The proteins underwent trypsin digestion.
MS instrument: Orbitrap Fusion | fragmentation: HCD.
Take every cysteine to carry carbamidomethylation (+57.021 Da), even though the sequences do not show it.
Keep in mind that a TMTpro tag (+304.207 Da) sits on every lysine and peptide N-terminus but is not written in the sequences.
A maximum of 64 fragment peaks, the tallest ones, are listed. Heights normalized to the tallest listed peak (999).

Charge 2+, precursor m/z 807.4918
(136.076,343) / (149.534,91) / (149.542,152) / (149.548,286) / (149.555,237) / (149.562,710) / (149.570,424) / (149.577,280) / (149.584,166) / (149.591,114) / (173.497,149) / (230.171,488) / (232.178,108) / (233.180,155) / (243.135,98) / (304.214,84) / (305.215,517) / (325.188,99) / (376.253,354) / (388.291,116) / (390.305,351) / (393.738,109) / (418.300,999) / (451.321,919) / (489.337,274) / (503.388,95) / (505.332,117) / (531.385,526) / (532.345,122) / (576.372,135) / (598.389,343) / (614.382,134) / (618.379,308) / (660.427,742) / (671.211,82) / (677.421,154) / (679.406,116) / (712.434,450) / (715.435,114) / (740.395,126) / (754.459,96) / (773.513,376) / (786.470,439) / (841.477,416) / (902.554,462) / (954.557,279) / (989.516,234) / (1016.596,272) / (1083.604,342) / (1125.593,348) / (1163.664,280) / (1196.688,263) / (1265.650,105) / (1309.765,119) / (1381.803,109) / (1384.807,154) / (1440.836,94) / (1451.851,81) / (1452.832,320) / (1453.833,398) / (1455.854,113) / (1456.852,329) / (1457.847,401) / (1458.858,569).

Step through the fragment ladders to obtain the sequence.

The neutral mass calculated from the precursor m/z 807.4918 and charge 2+ is 1612.969 Da.

In the y series, reading runs from the C-terminus and begins at water plus a proton (19.018):
y1 451.321: +432.303 = K(+304.21)
y2 598.389: +147.068 = F
y3 712.434: +114.045 = N
y4 841.477: +129.043 = E
y5 954.557: +113.080 = L/I
y6 1083.604: +129.047 = E
y7 1196.688: +113.084 = L/I
Whole peptide (MH+) minus the last y ion: 417.29 = L/I with the terminal +304.21

b series, reading in from the N-terminus, initial value a proton (1.007):
b1 418.300: +417.293 = L/I with the terminal +304.21
b2 531.385: +113.085 = L/I
b3 660.427: +129.042 = E
b4 773.513: +113.086 = L/I
b5 902.554: +129.041 = E
b6 1016.596: +114.042 = N
b7 1163.664: +147.068 = F
Gap between the last b ion and the whole peptide (MH+, less water): 432.30 = K(+304.21)

The matching sequence is LIEIENFK, which has a calculated mass of 1612.969 Da. Caveat: nothing in these steps tells L from I.

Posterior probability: 99%
Peak assignments: 451.321 = y1; 598.389 = y2; 712.434 = y3; 841.477 = y4; 954.557 = y5; 1083.604 = y6; 1196.688 = y7; 418.300 = b1; 531.385 = b2; 660.427 = b3; 773.513 = b4; 902.554 = b5; 1016.596 = b6; 1163.664 = b7; 390.305 = a1; 503.388 = a2; 243.135 = internal-IE; 305.215 = tag ion